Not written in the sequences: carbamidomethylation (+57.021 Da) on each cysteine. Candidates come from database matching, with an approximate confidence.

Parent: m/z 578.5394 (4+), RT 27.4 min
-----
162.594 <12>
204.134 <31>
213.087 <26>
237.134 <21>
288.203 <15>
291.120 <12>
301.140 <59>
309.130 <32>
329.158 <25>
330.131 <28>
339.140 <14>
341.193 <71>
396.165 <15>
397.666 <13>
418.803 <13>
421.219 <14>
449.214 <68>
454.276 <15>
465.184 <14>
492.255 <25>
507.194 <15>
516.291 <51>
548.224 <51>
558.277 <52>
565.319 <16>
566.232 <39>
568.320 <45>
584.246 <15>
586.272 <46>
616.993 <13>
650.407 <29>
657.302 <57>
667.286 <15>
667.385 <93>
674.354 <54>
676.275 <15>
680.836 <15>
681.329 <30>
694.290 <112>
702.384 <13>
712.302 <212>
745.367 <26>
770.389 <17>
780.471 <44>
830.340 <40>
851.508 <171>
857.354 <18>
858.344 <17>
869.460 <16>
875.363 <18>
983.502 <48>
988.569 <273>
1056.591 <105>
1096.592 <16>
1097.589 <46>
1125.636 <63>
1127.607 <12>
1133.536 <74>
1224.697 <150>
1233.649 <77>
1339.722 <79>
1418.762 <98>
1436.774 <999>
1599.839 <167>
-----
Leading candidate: GNHSSTQYPDVHHAIVNLHGK
P(correct): 0.99
Competing matches: -
Mods: none
Elemental formula: C100H151N33O31
Calculated mass: 2310.1254 Da
Mass error: +1.3 ppm
Bonds covered: 16 of 20
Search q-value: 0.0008
Precursor neutral mass: 2310.128 Da
Cleavage: one end was not made by the enzyme
Peak annotations:
-----
162.594 <12> unassigned
204.134 <31> y2
213.087 <26> internal PD
237.134 <21> internal VH
288.203 <15> unassigned
291.120 <12> b3-H2O
301.140 <59> unassigned
309.130 <32> b3
329.158 <25> unassigned
330.131 <28> unassigned
339.140 <14> internal NHS
341.193 <71> y3
396.165 <15> b4
397.666 <13> unassigned
418.803 <13> unassigned
421.219 <14> unassigned
449.214 <68> internal PDVH
454.276 <15> y4
465.184 <14> b5-H2O
492.255 <25> unassigned
507.194 <15> unassigned
516.291 <51> unassigned
548.224 <51> unassigned
558.277 <52> unassigned
565.319 <16> unassigned
566.232 <39> b6-H2O
568.320 <45> y5
584.246 <15> b6
586.272 <46> internal PDVHH
616.993 <13> unassigned
650.407 <29> unassigned
657.302 <57> unassigned
667.286 <15> unassigned
667.385 <93> y6
674.354 <54> unassigned
676.275 <15> unassigned
680.836 <15> unassigned
681.329 <30> unassigned
694.290 <112> b7-H2O
702.384 <13> unassigned
712.302 <212> b7
745.367 <26> unassigned
770.389 <17> unassigned
780.471 <44> y7
830.340 <40> unassigned
851.508 <171> y8
857.354 <18> b8-H2O
858.344 <17> b8-NH3
869.460 <16> unassigned
875.363 <18> b8
983.502 <48> unassigned
988.569 <273> y9
1056.591 <105> unassigned
1096.592 <16> unassigned
1097.589 <46> unassigned
1125.636 <63> y10
1127.607 <12> unassigned
1133.536 <74> unassigned
1224.697 <150> y11
1233.649 <77> unassigned
1339.722 <79> y12
1418.762 <98> y13-H2O
1436.774 <999> y13
1599.839 <167> y14
-----

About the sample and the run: The biological material was derived from Carassius carassius. The study asks how protein phosphorylation in the brain and liver of the anoxia-tolerant crucian carp changes during anoxia and reoxygenation. Fish were kept 5 days in normoxia, 5 days in anoxia, or 5 days in anoxia followed by 1 day of reoxygenation, and phosphopeptides were quantified label-free. This deposit holds only brain runs. Experimental condition: material: brain; extract: phosphopeptides (TiO2 enrichment). Proteolysis: trypsin. These spectra were measured on Q Exactive.